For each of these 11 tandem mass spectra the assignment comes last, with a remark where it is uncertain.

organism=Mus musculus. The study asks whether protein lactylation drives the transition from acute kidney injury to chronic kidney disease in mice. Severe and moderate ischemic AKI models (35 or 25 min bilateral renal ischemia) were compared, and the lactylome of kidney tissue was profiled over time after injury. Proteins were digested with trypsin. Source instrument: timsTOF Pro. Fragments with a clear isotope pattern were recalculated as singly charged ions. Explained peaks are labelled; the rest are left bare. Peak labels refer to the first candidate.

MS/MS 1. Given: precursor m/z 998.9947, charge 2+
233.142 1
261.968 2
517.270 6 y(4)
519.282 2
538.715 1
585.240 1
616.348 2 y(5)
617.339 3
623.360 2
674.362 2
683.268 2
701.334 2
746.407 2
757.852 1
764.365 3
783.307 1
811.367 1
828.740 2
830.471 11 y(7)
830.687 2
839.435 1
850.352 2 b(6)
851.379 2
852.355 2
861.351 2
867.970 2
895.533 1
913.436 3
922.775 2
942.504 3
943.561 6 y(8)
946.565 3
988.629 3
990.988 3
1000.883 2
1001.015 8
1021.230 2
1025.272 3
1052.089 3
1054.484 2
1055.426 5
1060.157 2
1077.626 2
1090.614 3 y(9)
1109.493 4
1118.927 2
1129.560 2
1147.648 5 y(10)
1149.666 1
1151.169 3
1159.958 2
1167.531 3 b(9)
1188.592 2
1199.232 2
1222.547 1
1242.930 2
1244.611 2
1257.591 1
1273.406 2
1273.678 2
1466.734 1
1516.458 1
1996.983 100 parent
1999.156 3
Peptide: FDEDEK[+86.0368]GFITIVDVQR, toss-up, 40%; else anything else, toss-up, 60%

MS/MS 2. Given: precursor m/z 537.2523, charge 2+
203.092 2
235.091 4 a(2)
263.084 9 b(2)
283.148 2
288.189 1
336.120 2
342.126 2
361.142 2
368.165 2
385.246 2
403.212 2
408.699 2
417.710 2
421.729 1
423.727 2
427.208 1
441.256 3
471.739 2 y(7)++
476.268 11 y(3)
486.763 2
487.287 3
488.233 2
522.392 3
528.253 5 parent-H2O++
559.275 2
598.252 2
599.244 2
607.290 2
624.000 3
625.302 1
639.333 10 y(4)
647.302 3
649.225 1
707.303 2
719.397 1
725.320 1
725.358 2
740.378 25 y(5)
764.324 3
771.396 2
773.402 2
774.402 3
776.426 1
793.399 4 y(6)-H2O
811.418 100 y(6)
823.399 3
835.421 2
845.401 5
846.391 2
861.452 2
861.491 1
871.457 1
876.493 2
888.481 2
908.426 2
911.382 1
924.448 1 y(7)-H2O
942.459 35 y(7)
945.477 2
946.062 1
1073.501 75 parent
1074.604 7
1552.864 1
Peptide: MMATYK[+72.0211]EK, likely, 75%; else MMATYKEK[+72.0211], long shot, 15%
Positional isomers that this scan does not fully resolve.

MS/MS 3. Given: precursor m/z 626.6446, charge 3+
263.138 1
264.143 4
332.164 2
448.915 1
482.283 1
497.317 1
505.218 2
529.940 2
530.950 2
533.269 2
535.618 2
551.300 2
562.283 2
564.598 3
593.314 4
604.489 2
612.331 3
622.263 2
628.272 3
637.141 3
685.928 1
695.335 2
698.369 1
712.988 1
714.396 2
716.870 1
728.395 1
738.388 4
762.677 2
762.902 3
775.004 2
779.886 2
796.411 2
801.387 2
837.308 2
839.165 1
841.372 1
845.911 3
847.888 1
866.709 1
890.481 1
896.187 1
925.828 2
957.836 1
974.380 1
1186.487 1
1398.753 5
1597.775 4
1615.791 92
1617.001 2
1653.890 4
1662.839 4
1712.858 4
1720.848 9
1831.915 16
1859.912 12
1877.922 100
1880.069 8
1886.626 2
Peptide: unknown

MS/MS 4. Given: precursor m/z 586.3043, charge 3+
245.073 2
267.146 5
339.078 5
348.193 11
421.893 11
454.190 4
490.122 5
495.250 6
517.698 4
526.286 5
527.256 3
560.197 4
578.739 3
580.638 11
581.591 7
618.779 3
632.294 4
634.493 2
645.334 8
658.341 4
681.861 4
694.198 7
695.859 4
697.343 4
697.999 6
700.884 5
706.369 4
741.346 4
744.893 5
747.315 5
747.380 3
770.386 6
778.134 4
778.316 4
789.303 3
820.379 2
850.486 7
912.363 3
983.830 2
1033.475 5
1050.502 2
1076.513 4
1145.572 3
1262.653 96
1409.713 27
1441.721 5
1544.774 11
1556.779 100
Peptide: no reliable match

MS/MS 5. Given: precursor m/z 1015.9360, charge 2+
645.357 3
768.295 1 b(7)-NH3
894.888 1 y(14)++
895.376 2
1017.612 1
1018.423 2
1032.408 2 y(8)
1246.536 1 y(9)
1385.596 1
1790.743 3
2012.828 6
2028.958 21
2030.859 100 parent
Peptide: QNPDGC[+57.0215]LK[+86.0368]C[+57.0215]FC[+57.0215]M[+15.9949]GVSR, toss-up, 40%; else anything else, toss-up, 60%

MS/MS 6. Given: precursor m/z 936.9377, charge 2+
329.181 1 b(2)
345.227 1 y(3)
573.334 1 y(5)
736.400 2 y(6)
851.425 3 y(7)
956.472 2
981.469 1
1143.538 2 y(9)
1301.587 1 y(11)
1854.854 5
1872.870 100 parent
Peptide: NK[+86.0368]DQGTYEDYVEGLR, toss-up, 40%; else anything else, toss-up, 60%

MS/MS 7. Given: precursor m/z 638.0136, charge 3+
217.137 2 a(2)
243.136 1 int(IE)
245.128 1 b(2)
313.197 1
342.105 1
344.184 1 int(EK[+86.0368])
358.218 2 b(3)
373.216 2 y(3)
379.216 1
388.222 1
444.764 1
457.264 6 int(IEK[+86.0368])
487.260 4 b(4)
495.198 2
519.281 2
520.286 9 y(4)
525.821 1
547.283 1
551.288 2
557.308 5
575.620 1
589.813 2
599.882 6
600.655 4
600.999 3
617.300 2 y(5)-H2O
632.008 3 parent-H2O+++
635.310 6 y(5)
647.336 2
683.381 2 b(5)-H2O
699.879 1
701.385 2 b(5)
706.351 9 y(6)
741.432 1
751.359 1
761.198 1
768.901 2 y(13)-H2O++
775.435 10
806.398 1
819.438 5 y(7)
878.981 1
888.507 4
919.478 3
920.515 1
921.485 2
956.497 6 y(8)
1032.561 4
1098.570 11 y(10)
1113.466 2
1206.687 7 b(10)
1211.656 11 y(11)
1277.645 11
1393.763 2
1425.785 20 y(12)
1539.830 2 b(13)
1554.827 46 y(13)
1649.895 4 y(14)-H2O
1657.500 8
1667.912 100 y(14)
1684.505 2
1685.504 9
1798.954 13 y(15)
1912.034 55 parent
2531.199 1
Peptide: LMIEK[+86.0368]IAAHLADFTPR, very likely, 90%
Modifications: hydroxyisobutyrylation on K5 | Bonds covered: 12 of 15

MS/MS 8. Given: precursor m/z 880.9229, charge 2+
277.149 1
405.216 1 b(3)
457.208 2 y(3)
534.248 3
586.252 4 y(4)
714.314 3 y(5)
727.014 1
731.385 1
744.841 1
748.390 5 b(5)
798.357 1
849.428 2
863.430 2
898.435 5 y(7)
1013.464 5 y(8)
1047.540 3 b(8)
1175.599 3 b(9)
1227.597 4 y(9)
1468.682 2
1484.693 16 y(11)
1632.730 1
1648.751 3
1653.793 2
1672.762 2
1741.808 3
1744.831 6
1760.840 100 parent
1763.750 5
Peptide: LYQEK[+86.0368]DALQEM[+15.9949]YK, very likely, 90%
Modifications: hydroxyisobutyrylation on K5 and oxidation on M11 | Bonds covered: 8 of 12

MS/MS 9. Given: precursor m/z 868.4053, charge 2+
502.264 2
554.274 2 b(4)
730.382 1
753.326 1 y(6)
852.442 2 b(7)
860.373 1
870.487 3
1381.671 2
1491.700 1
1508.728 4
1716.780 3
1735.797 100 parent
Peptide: HAMK[+86.0368]QAVMEMMSQK, toss-up, 40%; else anything else, toss-up, 60%

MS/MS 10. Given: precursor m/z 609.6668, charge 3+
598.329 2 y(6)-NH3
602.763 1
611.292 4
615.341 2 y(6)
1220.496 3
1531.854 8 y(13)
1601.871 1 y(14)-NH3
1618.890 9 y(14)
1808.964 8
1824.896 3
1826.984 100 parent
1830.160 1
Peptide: AHSPQIHK[+86.0368]NIPSVNAK, long shot, 35%; else anything else, likely, 65%

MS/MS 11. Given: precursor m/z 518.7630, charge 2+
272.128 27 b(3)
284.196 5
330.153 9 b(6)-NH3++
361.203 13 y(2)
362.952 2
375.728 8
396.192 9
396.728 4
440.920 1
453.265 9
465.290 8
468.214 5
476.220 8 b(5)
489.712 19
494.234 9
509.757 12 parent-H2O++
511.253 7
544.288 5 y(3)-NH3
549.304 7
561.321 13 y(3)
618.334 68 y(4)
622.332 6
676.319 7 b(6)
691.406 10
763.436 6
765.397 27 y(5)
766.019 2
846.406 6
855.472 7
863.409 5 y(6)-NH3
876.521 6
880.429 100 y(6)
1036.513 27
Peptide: GVDFGK[+72.0211]WR, very likely, 90%
Modifications: lactylation on K6 | Bonds covered: 5 of 7